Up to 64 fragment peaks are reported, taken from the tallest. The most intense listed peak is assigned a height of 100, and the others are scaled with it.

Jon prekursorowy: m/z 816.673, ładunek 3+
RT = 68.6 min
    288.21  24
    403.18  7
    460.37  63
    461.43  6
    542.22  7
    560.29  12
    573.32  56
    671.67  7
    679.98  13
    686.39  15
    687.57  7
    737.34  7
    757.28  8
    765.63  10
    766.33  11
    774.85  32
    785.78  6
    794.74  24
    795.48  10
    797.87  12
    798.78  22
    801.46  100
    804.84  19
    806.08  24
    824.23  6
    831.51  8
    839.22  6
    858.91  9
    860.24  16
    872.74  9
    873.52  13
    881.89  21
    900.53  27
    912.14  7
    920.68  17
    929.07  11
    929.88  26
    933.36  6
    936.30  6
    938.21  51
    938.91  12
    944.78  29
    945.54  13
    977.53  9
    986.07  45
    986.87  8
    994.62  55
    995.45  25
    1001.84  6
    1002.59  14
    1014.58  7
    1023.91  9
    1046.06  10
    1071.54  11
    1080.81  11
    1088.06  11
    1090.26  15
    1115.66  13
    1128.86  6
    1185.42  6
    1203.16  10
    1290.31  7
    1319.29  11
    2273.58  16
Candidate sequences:
* DNQSDN[Deamidated]GQDDNDN[Deamidated]NVDILGDLR | weak
* DNQSDN[Deamidated]GQDDN[Deamidated]DNNVDILGDLR | weak
* DNQSDN[Deamidated]GQDDNDNN[Deamidated]VDILGDLR | very weak
Source protein: Uncharacterized protein (NPIL_72661, A0A8X6MMH5)
Location: 550-571
Observed mass: 2446.997 Da
Marked peaks for the leading candidate: y7 (801.46), y4 (460.37), y5 (573.32), b18^2 (994.62), b17^2 (938.21), b18-H2O^2 (986.07), b14^2 (774.85), y17^2 (944.78), y8 (900.53), y2 (288.21), y14^2 (794.74), b16^2 (881.89), b8 (860.24), y6 (686.39), b10 (1090.26), y18^2 (1002.59), y12^2 (679.98), b5 (560.29), b20^2 (1080.81), b12 (1319.29), b14-H2O^2 (765.63), y19^2 (1046.06), y15^2 (858.91), b16-H2O^2 (872.74), y9 (1014.58), y3 (403.18), y6 M+1 (687.57), y13^2 (737.34), b5-H2O (542.22), y4 M+1 (461.43), y14-H2O^2 (785.78), b15^2 (824.23)

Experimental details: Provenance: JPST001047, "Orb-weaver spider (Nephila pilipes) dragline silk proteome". The sample comes from Nephila pilipes. The sample: material: dragline silk. Cleaved with trypsin. Acquired on LTQ Orbitrap. Fragment masses are of low resolution, good to about 0.5 m/z.